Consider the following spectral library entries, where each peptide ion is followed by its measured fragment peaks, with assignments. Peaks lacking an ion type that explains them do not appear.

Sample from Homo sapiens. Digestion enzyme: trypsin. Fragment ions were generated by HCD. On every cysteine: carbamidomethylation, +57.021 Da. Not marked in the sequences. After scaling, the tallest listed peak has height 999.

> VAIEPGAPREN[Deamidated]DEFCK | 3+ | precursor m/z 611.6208
<pre>
m/z: 710.812 Int.: 999 [y12++]
m/z: 171.113 Int.: 214 [b2]
m/z: 766.328 Int.: 180 [y13-H2O++]
m/z: 143.118 Int.: 177 [a2]
m/z: 832.377 Int.: 155 [y14++ iso1]
m/z: 215.139 Int.: 149 [int IE-CO]
m/z: 775.329 Int.: 140 [y13++]
m/z: 831.876 Int.: 136 [y14++]
m/z: 243.134 Int.: 118 [int IE]
m/z: 867.395 Int.: 116 [y15++]
m/z: 1020.552 Int.: 105 [b10]
m/z: 120.081 Int.: 102 [F immonium]
m/z: 129.103 Int.: 94 [y1-H2O]
m/z: 147.113 Int.: 86 [y1]
m/z: 284.197 Int.: 84 [b3]
m/z: 307.143 Int.: 83 [y2]
m/z: 510.778 Int.: 82 [b10++]
m/z: 185.128 Int.: 74 [int AI]
m/z: 662.285 Int.: 61 [y11++]
m/z: 598.255 Int.: 58 [y9++]
m/z: 157.134 Int.: 56 [int AI-CO]
m/z: 583.253 Int.: 56 [y4]
m/z: 454.213 Int.: 44 [y3]
m/z: 130.086 Int.: 42 [y1-NH3]
m/z: 102.055 Int.: 42 [E immonium]
m/z: 1195.506 Int.: 40 [y9]
m/z: 1420.618 Int.: 38 [y12]
m/z: 702.302 Int.: 37 [y12-NH3++]
m/z: 413.241 Int.: 36 [b4]
m/z: 226.119 Int.: 36 [int PGA]
m/z: 701.805 Int.: 36 [y12-H2O++]
m/z: 155.081 Int.: 34 [int PG]
m/z: 133.043 Int.: 28 [C(cam) immonium]
m/z: 314.171 Int.: 24 [int AIE]
m/z: 385.247 Int.: 23 [a4]
</pre>
Match confidence: 99%

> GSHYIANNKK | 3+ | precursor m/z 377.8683
<pre>
m/z: 574.333 Int.: 999 [y5]
m/z: 503.296 Int.: 923 [y4]
m/z: 445.184 Int.: 900 [b4]
m/z: 136.076 Int.: 852 [Y immonium]
m/z: 486.267 Int.: 833 [y4-NH3]
m/z: 282.120 Int.: 821 [b3]
m/z: 129.103 Int.: 718 [y1-H2O]
m/z: 110.072 Int.: 643 [H immonium]
m/z: 329.851 Int.: 569 [y8+++]
m/z: 557.307 Int.: 549 [y5-NH3]
m/z: 389.252 Int.: 543 [y3]
m/z: 558.263 Int.: 503 [b5]
m/z: 494.273 Int.: 357 [y8++]
m/z: 417.189 Int.: 356 [a4]
m/z: 264.110 Int.: 328 [b3-H2O]
m/z: 358.862 Int.: 274 [y9+++]
m/z: 275.208 Int.: 257 [y2]
m/z: 147.113 Int.: 241 [y1]
m/z: 414.213 Int.: 230 [int HYI]
m/z: 530.272 Int.: 210 [a5]
m/z: 687.417 Int.: 190 [y6]
m/z: 425.743 Int.: 178 [y7++]
m/z: 629.304 Int.: 178 [b6]
m/z: 287.670 Int.: 176 [y5++]
m/z: 371.865 Int.: 173 [prec-H2O+++]
m/z: 145.061 Int.: 164 [b2]
m/z: 130.087 Int.: 163 [y1-NH3]
m/z: 117.067 Int.: 152 [a2]
m/z: 850.478 Int.: 147 [y7]
m/z: 388.162 Int.: 146 [int SHY]
m/z: 372.227 Int.: 137 [y3-NH3]
m/z: 427.174 Int.: 118 [b4-H2O]
m/z: 243.638 Int.: 108 [y4-NH3++]
m/z: 252.151 Int.: 65 [y4++]
m/z: 257.198 Int.: 60 [y2-H2O]
m/z: 501.246 Int.: 56 [int SHYI]
m/z: 485.253 Int.: 55 [int HYIA]
m/z: 372.189 Int.: 54 [prec-NH3+++]
m/z: 529.274 Int.: 47 [y9-NH3++]
</pre>
Match confidence: 99%

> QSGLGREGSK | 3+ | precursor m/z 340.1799
<pre>
m/z: 317.170 Int.: 999 [y6++]
m/z: 334.177 Int.: 908 [prec-H2O+++]
m/z: 402.223 Int.: 823 [y8++]
m/z: 129.102 Int.: 514 [y1-H2O]
m/z: 373.712 Int.: 370 [y7++]
m/z: 130.086 Int.: 357 [y1-NH3]
m/z: 143.118 Int.: 342 [int GL-CO]
m/z: 633.331 Int.: 312 [y6]
m/z: 445.738 Int.: 280 [y9++]
m/z: 147.113 Int.: 251 [y1]
m/z: 436.715 Int.: 243 [b9++]
m/z: 427.709 Int.: 184 [b9-H2O++]
m/z: 101.071 Int.: 150 [a1]
m/z: 199.071 Int.: 148 [b2-NH3]
m/z: 384.194 Int.: 126 [b8-H2O++]
m/z: 615.322 Int.: 111 [y6-H2O]
m/z: 198.087 Int.: 103 [b2-H2O]
m/z: 291.166 Int.: 102 [y3]
m/z: 145.061 Int.: 52 [int SG]
m/z: 102.055 Int.: 44 [E immonium]
m/z: 117.066 Int.: 40 [int SG-CO]
m/z: 368.195 Int.: 36 [b4-H2O]
m/z: 171.113 Int.: 33 [int GL]
m/z: 216.135 Int.: 31 [y2-H2O]
m/z: 582.298 Int.: 31 [b6-NH3]
m/z: 420.210 Int.: 31 [y4]
m/z: 234.146 Int.: 30 [y2]
m/z: 297.496 Int.: 28 [y9+++]
m/z: 101.108 Int.: 22 [K immonium]
</pre>
Match confidence: 99%

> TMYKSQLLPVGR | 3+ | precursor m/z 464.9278
<pre>
m/z: 428.261 Int.: 999 [y4]
m/z: 157.097 Int.: 343 [int VG]
m/z: 129.102 Int.: 313 [int VG-CO]
m/z: 205.100 Int.: 263 [a2]
m/z: 869.518 Int.: 185 [y8]
m/z: 214.634 Int.: 142 [y4++]
m/z: 169.133 Int.: 125 [int PV-CO]
m/z: 175.119 Int.: 110 [y1]
m/z: 541.346 Int.: 108 [y5]
m/z: 292.166 Int.: 94 [int YK]
m/z: 331.208 Int.: 93 [y3]
m/z: 739.341 Int.: 87 [b6]
m/z: 233.095 Int.: 86 [b2]
m/z: 411.234 Int.: 75 [y4-NH3]
m/z: 852.420 Int.: 72 [b7]
m/z: 136.076 Int.: 68 [Y immonium]
m/z: 232.140 Int.: 63 [y2]
m/z: 329.182 Int.: 57 [int SQL]
m/z: 410.251 Int.: 57 [y4-H2O]
m/z: 654.431 Int.: 57 [y6]
m/z: 101.071 Int.: 54 [Q immonium]
m/z: 457.275 Int.: 49 [int KSQL]
m/z: 197.129 Int.: 49 [int PV]
m/z: 216.098 Int.: 44 [int SQ]
m/z: 782.484 Int.: 34 [y7]
m/z: 215.113 Int.: 28 [y2-NH3]
m/z: 104.053 Int.: 24 [M immonium]
m/z: 507.255 Int.: 24 [int YKSQ]
m/z: 112.087 Int.: 24 [R-NH3 immonium]
m/z: 721.331 Int.: 23 [b6-H2O]
m/z: 834.420 Int.: 22 [b7-H2O]
m/z: 611.287 Int.: 21 [b5]
m/z: 396.162 Int.: 16 [b3]
m/z: 158.090 Int.: 16 [y1-NH3]
m/z: 157.108 Int.: 14 [y1-H2O]
m/z: 499.813 Int.: 12 [y9++ iso1]
m/z: 499.312 Int.: 11 [y9++]
m/z: 271.177 Int.: 11 [y5++]
m/z: 311.169 Int.: 11 [int SQL-H2O]
m/z: 580.844 Int.: 10 [y10++]
</pre>
Match confidence: 99%

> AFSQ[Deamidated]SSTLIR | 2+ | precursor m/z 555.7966
<pre>
m/z: 892.478 Int.: 999 [y8]
m/z: 191.119 Int.: 646 [a2]
m/z: 676.403 Int.: 483 [y6]
m/z: 120.082 Int.: 450 [F immonium]
m/z: 219.114 Int.: 233 [b2]
m/z: 805.447 Int.: 209 [y7]
m/z: 589.371 Int.: 145 [y5]
m/z: 437.738 Int.: 105 [y8-H2O++]
m/z: 175.120 Int.: 95 [y1]
m/z: 874.465 Int.: 84 [y8-H2O]
m/z: 217.083 Int.: 78 [int SQ[Deamidated]]
m/z: 502.335 Int.: 67 [y4]
m/z: 189.088 Int.: 59 [int ST]
m/z: 511.273 Int.: 57 [y9-H2O++]
m/z: 401.287 Int.: 45 [y3]
m/z: 288.136 Int.: 42 [b3-H2O]
m/z: 306.145 Int.: 39 [b3]
m/z: 199.072 Int.: 30 [int SQ[Deamidated]-H2O]
m/z: 235.109 Int.: 30 [int FS]
m/z: 304.114 Int.: 26 [int SQ[Deamidated]S]
m/z: 288.204 Int.: 25 [y2]
m/z: 658.387 Int.: 23 [y6-H2O]
m/z: 207.114 Int.: 16 [int FS-CO]
m/z: 546.793 Int.: 16 [prec-H2O++]
m/z: 171.077 Int.: 14 [int ST-H2O]
m/z: 787.433 Int.: 14 [y7-H2O]
m/z: 417.179 Int.: 14 [b4-H2O]
</pre>
Match confidence: 99%